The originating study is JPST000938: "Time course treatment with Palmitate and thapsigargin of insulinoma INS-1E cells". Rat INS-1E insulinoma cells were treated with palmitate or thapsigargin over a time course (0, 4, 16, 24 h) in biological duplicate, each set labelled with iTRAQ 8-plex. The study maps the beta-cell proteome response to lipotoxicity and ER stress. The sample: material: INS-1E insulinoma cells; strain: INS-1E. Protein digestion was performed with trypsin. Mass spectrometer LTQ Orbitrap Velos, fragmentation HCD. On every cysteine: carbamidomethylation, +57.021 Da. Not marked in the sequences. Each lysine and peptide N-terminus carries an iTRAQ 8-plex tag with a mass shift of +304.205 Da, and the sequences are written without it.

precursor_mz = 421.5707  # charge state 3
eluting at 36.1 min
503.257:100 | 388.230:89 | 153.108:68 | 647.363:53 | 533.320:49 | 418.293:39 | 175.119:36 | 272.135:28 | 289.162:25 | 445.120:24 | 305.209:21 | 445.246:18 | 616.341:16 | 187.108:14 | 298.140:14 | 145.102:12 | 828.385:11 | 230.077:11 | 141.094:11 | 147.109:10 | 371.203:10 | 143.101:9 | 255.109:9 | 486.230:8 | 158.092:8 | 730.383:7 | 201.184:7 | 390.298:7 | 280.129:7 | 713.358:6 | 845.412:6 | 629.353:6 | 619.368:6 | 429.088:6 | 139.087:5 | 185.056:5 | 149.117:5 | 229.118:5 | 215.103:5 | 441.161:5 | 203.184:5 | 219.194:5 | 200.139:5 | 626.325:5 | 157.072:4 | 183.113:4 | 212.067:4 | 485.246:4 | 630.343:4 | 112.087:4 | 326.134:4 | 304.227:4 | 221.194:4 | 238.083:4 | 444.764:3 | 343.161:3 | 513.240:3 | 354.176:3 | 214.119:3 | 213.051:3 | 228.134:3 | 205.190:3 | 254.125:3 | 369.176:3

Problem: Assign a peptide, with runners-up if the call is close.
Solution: IDNLDVNR
Confidence: 0.98

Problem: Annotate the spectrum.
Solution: 112.09 -> immonium R-NH3 | 158.09 -> y1-NH3+ | 175.12 -> y1+ | 187.11 -> int. DV-CO | 200.14 -> int. NL-CO | 214.12 -> int. VN | 215.10 -> int. DV | 228.13 -> int. NL | 229.12 -> int. LD | 230.08 -> int. DN | 272.14 -> y2-NH3+ | 289.16 -> y2+ | 305.21 -> cleaved tag | 343.16 -> int. DNL | 371.20 -> y3-NH3+ | 388.23 -> y3+ | 390.30 -> a1+ | 418.29 -> b1+ | 485.25 -> y4-H2O+ | 486.23 -> y4-NH3+ | 503.26 -> y4+ | 533.32 -> b2+ | 616.34 -> y5+ | 619.37 -> a3+ | 629.35 -> b3-H2O+ | 630.34 -> b3-NH3+ | 647.36 -> b3+ | 713.36 -> y6-NH3+ | 730.38 -> y6+ | 828.39 -> y7-NH3+ | 845.41 -> y7+